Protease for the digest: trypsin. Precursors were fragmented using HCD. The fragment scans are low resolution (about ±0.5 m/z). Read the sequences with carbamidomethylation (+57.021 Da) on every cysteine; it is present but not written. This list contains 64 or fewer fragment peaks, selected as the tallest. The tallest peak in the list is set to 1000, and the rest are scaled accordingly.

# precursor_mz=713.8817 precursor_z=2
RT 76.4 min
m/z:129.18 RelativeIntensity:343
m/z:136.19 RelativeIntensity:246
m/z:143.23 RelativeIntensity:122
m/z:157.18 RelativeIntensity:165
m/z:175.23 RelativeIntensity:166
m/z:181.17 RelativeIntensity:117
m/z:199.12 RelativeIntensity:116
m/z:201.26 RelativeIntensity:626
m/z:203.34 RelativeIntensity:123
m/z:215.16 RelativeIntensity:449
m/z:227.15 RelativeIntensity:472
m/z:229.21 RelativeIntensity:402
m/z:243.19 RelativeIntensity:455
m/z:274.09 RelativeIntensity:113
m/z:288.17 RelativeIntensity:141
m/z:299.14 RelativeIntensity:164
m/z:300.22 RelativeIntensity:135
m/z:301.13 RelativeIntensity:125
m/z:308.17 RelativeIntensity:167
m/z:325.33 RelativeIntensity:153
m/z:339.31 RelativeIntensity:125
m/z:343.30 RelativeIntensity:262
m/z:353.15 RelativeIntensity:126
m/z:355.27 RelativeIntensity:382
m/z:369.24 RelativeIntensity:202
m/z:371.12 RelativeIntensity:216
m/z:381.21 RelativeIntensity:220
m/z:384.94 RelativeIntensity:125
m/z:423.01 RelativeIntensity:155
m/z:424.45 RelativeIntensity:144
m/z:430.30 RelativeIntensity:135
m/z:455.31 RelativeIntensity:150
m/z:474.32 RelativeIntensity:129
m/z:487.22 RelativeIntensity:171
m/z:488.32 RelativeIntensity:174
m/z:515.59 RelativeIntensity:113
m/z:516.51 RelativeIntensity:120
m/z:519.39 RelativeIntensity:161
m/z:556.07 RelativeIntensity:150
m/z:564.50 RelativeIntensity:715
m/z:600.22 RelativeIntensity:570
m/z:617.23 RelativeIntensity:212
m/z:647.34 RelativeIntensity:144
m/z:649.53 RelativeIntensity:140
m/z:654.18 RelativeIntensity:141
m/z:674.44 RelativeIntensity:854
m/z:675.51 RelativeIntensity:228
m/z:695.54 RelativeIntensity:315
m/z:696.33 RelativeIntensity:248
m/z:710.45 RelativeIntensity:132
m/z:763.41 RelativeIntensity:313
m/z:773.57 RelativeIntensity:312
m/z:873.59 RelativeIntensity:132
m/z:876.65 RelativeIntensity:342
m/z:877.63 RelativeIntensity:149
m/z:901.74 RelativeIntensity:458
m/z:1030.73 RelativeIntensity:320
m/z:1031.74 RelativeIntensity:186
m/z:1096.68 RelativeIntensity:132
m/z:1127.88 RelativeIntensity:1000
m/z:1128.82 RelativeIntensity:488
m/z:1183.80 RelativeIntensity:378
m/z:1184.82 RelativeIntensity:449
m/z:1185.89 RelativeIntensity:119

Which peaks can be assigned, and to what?
175.23 is y1+ +R, 288.17 is y2+ +L, 516.51 is y4+ +EV, 674.44 is y6+ +SA, 773.57 is y7+ +V, 901.74 is y8+ +Q, 1030.73 is y9+ +E, 1127.88 is y10+ +P, 564.50 is y10++, 600.22 is y11++ +A, 229.21 is b2+ +DL, 157.18 is y1-H2O+, 201.26 is a2+, 369.24 is a4+ or y3-H2O+, 675.51 is y6+ isotope, 1031.74 is y9+ isotope, 1128.82 is y10+ isotope

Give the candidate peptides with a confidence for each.
1) DLAPEQVSAEVLR (prob. 0.99)

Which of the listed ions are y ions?
y1, y2, y4, y6, y7, y8, y9, y10 and y11.